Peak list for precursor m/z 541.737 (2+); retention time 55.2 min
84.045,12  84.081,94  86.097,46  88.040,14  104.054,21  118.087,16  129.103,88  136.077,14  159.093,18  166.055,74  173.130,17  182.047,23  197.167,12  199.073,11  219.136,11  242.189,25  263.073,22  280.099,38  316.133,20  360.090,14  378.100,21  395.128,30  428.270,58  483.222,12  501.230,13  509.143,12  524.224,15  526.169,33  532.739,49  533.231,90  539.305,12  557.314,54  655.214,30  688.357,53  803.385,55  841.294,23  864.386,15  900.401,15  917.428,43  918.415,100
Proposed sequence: KLWEMDNM(+15.99) (0.99)
PTMs: oxidation on M8; Theoretical neutral mass: 1081.4573 Da; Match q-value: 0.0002; Residues whose order the peaks leave open: K1-L2
Labelled peaks: {"immonium K-NH3": 84.081, "parent-NH3 2+": 533.231, "y1": 166.055, "b3": 428.270, "b6": 803.385, "b4": 557.314, "b5": 688.357, "parent-H2O 2+": 532.739, "immonium L/I": 86.097, "b7": 917.428, "y2": 280.099, "y4": 526.169, "y3": 395.128, "y5": 655.214, "b2": 242.189, "y6": 841.294, "y2-NH3": 263.073, "immonium M": 104.054, "y3-NH3": 378.100, "int WE": 316.133, "immonium W": 159.093, "b7-NH3": 900.401, "immonium D": 88.040, "y4-NH3": 509.143, "b4-H2O": 539.305, "immonium E-H2O": 84.045}

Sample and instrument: The sample was obtained from Homo sapiens. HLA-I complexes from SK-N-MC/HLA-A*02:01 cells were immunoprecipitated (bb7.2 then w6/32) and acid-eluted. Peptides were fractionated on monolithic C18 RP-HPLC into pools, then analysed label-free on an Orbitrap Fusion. Conditions of this sample: run type: fraction series; strain: SK-N-MC expressing HLA-A*02:01; material: cells; health: Ewing sarcoma; treatment: interferon gamma; dose: 100 IU/mL; time: 24 h; extract: HLA class I peptides (bb7.2 immunoprecipitation); fraction: 3. These are peptides measured without any protease digest. MS instrument: Orbitrap Fusion | fragmentation: HCD.